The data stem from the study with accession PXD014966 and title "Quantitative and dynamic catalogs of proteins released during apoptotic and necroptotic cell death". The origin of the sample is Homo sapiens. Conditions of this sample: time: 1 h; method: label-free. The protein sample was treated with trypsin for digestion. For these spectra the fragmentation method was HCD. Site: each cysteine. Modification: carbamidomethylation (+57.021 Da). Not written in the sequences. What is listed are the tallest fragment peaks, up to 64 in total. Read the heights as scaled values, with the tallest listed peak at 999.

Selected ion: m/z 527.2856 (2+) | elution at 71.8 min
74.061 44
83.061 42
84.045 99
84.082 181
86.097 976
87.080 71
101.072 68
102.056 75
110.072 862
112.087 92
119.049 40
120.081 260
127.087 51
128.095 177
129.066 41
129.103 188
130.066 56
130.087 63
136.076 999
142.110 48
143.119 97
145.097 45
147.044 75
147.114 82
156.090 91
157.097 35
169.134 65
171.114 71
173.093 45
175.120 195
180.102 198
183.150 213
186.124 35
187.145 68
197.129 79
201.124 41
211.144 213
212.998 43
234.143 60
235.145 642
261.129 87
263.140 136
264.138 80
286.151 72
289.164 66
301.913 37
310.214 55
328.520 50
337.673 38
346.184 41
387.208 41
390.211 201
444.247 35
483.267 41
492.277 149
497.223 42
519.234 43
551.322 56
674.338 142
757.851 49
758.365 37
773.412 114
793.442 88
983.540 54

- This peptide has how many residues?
  9 residues in total.

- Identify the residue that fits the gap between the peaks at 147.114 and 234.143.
  Taking the difference yields 87.029, in agreement with serine (S), residue mass 87.032.

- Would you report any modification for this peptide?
  Yes, report oxidation on M2.

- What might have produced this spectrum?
  LM(ox)LELGFSK 0.85 / M(ox)LLEVTFGK 0.10
Another sequence also explains some of the peaks.

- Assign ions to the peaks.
  - 84.045: E-H2O immonium
- 84.082: K-NH3 immonium
- 86.097: L/I immonium
- 102.056: E immonium
- 120.081: F immonium
- 129.103: y1-H2O
- 130.087: y1-NH3
- 147.114: y1
- 197.129: b2-CH4SO
- 234.143: y2
- 261.129: b2
- 310.214: b3-CH4SO
- 551.322: y5
- 793.442: y7

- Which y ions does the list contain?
  y1, y2, y5 and y7.

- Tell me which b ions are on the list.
  b2.

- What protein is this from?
  Ribonucleoside-diphosphate reductase subunit M2 (RRM2, P31350), residues 331 to 339.